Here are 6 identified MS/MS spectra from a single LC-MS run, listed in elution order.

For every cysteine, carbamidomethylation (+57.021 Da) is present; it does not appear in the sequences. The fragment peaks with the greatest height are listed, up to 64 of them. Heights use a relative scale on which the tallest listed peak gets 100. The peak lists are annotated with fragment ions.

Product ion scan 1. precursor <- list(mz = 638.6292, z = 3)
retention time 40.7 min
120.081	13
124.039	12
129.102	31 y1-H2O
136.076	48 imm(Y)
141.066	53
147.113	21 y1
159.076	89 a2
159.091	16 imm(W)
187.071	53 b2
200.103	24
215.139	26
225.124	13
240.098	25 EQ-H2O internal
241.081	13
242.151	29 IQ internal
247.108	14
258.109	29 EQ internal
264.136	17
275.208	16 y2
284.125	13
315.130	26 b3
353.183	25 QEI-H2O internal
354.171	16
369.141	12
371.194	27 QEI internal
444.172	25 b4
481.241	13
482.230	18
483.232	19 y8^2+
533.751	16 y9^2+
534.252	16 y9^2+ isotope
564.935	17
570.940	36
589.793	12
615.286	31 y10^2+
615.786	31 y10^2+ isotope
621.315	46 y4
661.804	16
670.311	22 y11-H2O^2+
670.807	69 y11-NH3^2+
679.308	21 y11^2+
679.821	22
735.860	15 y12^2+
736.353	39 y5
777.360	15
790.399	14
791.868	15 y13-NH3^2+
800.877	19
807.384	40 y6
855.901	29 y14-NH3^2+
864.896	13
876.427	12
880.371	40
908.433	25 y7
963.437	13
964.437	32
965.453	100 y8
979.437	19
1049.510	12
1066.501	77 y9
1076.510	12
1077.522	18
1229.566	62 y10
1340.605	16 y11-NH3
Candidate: GEQEIQYTGTADCWKK (99%)
Share of listed intensity explained: 66%
Precursor neutral mass: 1912.866 Da
Order not fixed by the main ion series: G1-E2, C13-W14

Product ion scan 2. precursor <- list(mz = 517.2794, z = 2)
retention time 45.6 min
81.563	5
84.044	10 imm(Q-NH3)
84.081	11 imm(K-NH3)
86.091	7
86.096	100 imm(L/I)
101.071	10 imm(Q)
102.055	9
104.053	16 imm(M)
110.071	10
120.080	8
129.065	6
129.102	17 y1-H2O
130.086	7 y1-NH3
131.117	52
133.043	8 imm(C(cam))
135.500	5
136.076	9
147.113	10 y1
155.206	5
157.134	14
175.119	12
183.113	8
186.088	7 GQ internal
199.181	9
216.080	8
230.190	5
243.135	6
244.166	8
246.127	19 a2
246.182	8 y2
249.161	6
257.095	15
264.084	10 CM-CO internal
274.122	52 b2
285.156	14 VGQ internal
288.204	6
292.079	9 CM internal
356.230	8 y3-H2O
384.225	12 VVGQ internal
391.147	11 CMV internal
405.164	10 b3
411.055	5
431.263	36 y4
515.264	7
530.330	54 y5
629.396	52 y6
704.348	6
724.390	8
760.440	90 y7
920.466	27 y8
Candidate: LCMVVGQVK (99%)
Share of listed intensity explained: 72%
Precursor neutral mass: 1032.544 Da
Order not fixed by the main ion series: G6-Q7

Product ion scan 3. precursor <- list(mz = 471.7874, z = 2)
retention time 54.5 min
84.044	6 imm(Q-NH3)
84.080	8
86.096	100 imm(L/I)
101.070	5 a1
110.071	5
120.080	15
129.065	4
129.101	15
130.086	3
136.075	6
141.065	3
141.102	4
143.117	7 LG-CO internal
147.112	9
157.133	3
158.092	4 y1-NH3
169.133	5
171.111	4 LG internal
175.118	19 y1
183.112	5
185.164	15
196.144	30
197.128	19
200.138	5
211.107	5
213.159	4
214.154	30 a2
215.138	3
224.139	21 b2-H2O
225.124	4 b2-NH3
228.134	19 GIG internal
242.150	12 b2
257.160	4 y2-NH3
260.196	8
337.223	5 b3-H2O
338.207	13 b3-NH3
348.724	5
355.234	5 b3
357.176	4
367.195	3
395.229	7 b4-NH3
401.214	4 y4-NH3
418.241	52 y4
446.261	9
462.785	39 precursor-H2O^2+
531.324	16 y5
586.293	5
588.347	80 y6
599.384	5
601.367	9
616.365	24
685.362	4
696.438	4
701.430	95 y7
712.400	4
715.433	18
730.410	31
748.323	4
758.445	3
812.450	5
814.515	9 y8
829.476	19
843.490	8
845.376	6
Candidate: QLLGIGSVR (90%)
Share of listed intensity explained: 62%
Precursor neutral mass: 941.560 Da
Order not fixed by the main ion series: G6-V8

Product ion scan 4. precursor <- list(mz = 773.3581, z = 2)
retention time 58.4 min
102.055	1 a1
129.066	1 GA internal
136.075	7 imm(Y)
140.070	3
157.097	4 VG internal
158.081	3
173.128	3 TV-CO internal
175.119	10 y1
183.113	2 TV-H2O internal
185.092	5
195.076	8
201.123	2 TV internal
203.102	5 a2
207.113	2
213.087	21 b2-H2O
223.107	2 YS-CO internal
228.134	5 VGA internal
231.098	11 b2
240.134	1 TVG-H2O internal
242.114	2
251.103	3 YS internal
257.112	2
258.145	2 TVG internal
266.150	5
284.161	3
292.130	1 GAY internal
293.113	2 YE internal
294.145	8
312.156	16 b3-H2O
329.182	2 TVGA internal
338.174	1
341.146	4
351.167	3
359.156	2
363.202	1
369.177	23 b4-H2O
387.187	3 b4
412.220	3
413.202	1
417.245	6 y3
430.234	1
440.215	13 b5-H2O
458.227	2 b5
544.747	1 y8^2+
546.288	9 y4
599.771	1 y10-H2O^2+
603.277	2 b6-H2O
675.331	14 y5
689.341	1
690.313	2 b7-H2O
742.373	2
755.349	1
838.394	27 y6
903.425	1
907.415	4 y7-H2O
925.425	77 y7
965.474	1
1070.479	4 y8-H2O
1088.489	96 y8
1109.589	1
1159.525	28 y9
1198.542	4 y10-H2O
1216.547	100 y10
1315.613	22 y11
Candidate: ETVGAYSYEELER (99%)
Share of listed intensity explained: 89%
Precursor neutral mass: 1544.702 Da
Order not fixed by the main ion series: E1-T2, L11-E12

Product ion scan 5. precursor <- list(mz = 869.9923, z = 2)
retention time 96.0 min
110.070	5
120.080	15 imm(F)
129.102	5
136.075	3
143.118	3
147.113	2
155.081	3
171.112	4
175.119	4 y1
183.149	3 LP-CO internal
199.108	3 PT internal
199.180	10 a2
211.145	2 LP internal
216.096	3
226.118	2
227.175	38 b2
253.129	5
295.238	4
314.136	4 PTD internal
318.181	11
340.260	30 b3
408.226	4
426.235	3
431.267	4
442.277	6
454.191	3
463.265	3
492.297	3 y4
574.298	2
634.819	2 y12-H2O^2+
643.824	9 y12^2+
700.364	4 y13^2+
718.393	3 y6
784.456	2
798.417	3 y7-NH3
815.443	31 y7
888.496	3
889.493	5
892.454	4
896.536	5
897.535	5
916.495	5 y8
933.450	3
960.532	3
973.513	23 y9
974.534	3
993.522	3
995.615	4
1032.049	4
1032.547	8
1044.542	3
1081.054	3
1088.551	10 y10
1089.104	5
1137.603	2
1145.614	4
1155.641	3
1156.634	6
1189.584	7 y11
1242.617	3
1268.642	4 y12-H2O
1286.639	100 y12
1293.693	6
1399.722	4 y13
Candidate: ILLLPTDGTPPEVFAR (99%)
Share of listed intensity explained: 66%
Precursor neutral mass: 1737.970 Da
Order not fixed by the main ion series: P11-E12, V13-A15
Looks chimeric with: GLFLIDKEGVLQHCVINNLPLGR/3 at m/z 869.15, with b2 171.112, b3 318.181, b4 431.267, y4 442.277, y8 896.536

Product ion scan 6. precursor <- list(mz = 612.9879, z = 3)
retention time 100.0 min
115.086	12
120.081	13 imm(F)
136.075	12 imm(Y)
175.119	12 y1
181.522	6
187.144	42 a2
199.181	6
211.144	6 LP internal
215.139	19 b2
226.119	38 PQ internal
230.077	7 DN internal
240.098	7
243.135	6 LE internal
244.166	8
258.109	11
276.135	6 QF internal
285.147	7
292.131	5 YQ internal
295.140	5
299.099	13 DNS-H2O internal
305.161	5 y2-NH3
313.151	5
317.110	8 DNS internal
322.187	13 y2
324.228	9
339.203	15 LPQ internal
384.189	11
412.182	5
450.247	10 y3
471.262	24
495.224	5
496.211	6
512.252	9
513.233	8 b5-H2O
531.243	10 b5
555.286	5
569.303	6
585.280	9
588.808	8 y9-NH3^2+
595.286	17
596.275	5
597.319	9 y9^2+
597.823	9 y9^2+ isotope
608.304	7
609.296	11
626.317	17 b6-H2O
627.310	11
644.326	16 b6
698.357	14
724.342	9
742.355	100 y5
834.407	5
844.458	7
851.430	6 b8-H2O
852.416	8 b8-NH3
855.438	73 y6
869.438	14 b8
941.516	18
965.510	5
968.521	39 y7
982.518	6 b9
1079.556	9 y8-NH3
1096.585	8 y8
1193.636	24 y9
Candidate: TLDNSLPQLLEYQFR (99%)
Share of listed intensity explained: 69%
Precursor neutral mass: 1835.942 Da
Order not fixed by the main ion series: T1-L2, D3-S5, E11-Y12

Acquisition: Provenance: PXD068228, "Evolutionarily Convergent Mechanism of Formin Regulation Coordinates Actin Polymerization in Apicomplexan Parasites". Sampled organism(s): Toxoplasma gondii ME49. Sample details: strain: ME49; extract: in-gel tryptic digest. Peptides were produced with trypsin as the protease. MS used: Orbitrap Eclipse.